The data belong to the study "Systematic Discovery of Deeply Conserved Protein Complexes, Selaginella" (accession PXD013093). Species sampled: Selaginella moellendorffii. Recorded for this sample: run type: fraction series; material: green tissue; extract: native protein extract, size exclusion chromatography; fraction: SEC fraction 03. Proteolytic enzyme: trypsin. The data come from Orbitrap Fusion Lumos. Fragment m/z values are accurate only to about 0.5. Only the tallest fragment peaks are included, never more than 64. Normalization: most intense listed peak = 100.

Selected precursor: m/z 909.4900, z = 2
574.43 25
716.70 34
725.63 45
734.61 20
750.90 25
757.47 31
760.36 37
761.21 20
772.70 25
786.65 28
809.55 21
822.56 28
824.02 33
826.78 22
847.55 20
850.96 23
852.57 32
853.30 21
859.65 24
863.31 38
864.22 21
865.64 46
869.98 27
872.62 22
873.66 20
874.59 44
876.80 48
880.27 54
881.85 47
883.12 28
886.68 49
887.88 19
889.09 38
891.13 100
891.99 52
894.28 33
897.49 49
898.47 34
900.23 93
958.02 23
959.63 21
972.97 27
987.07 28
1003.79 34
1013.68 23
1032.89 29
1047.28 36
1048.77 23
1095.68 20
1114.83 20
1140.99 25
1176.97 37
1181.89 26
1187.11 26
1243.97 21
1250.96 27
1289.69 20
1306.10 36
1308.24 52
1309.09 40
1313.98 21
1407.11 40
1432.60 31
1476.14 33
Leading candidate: not identified
Measured neutral mass: 1816.965 Da